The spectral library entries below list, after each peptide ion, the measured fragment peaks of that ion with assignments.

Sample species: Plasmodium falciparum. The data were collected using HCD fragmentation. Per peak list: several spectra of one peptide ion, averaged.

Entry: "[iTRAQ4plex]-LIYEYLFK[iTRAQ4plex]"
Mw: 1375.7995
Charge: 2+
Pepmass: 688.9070
mz_values: [110.072,129.102,136.076,145.109,157.097,175.119,199.181,211.145,212.103,227.176,228.135,228.182,230.198,249.160,258.194,265.118,277.155,291.215,293.113,343.283,371.278,404.300,406.198,438.284,456.177,506.347,519.282,534.342,551.369,569.261,635.389,663.385,714.432,825.463,826.451,843.474,939.533,1006.538,1119.622,1232.706]
intensity_values: [0.117,0.088,0.245,0.936,0.053,0.070,0.043,0.045,0.042,0.050,0.042,0.069,0.312,0.102,0.764,0.089,0.118,0.973,0.284,0.065,0.353,0.049,0.135,1.000,0.155,0.119,0.050,0.175,0.413,0.068,0.052,0.345,0.406,0.074,0.163,0.231,0.042,0.353,0.183,0.172]
ion: [null,null,"Imm-Y","cleaved tag",null,null,null,null,null,null,null,null,"a1","int(IY-CO)","b1","int(YE-CO)","int(IY)","y1","int(YE)","a2","b2",null,"int(IYE)","y2","int(YEY)","a3",null,"b3","y3","int(IYEY)","a4","b4","y4","y5-H2O","b5","y5","b6","y6","y7",null]
Confidence: almost certain

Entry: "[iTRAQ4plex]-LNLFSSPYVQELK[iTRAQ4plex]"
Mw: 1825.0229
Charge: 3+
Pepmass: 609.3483
mz_values: [110.072,129.103,130.066,136.076,145.108,159.092,228.135,233.130,261.125,291.216,322.200,355.072,359.207,378.248,385.721,404.301,454.281,457.328,485.323,490.248,515.334,533.344,553.350,589.317,604.396,632.392,640.383,643.393,644.378,661.404,701.414,719.426,731.407,760.474,770.436,775.397,788.446,806.456,841.457,888.483]
intensity_values: [0.120,0.101,0.067,0.355,0.147,0.170,0.134,0.224,0.151,1.000,0.117,0.100,0.065,0.069,0.090,0.557,0.368,0.161,0.510,0.188,0.150,0.282,0.075,0.453,0.079,0.237,0.067,0.100,0.272,0.229,0.158,0.098,0.064,0.140,0.157,0.249,0.329,0.135,0.175,0.090]
ion: [null,null,null,"Imm-Y","cleaved tag",null,"int(NL)","int(PY-CO)","int(PY)","y1","y4-H2O²⁺",null,null,null,null,"y2",null,"a3","b3",null,"y3-H2O","y3",null,"y9-NH3²⁺","a4","b4",null,"y4-H2O","y4-NH3","y4","b5-H2O","b5",null,"y5",null,null,"b6-H2O","b6",null,null]
Confidence: almost certain

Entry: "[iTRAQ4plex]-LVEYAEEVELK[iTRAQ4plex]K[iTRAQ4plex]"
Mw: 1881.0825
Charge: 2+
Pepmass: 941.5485
mz_values: [110.072,130.050,136.076,145.108,147.077,183.150,228.135,228.182,230.198,244.093,258.109,258.194,260.136,291.215,301.200,357.262,404.300,429.162,458.311,486.305,501.243,537.794,551.791,563.413,580.325,587.863,621.375,649.369,676.498,692.932,720.408,803.453,805.540,902.411,904.610,999.052,999.556,1001.476,1162.695,1233.734]
intensity_values: [0.152,0.105,0.195,0.912,0.130,0.150,0.124,0.265,0.266,0.127,0.105,0.629,0.117,1.000,0.146,0.277,0.115,0.131,0.147,0.777,0.109,0.141,0.200,0.521,0.117,0.161,0.109,0.260,0.359,0.106,0.127,0.175,0.208,0.181,0.142,0.107,0.147,0.187,0.102,0.146]
ion: [null,null,"Imm-Y","cleaved tag",null,null,null,null,"a1",null,null,"b1",null,"y1",null,"b2",null,null,"a3","b3",null,null,null,"y2",null,null,"a4","b4","y3",null,"b5",null,"y4",null,"y5",null,null,null,"y7","y8"]
Confidence: almost certain

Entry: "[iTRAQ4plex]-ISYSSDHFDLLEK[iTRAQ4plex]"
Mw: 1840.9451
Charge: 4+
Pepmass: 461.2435
mz_values: [102.055,110.072,129.103,136.076,145.108,175.109,201.628,212.104,228.183,230.199,246.194,258.195,282.636,291.217,301.201,345.227,359.031,362.254,382.154,388.271,390.286,400.164,402.250,420.260,453.729,463.217,464.231,467.726,502.267,506.278,508.293,517.276,533.346,541.261,567.317,589.770,598.775,797.386,939.354,1052.439]
intensity_values: [0.092,0.694,0.070,0.149,0.296,0.078,0.071,0.057,0.053,0.068,0.058,0.092,0.057,1.000,0.077,0.048,0.069,0.056,0.054,0.088,0.119,0.126,0.532,0.619,0.145,0.076,0.048,0.312,0.051,0.119,0.058,0.054,0.062,0.048,0.066,0.079,0.856,0.354,0.074,0.054]
ion: ["Imm-E","Imm-H",null,"Imm-Y","cleaved tag",null,"y2-H2O²⁺",null,null,"a1",null,"b1",null,"y1",null,"b2",null,null,null,null,null,"int(DHF)","y2-H2O","y2",null,null,null,"b7²⁺",null,null,"b3",null,"y3","b8²⁺",null,"b9-H2O²⁺","b9²⁺","b6",null,null]
Confidence: almost certain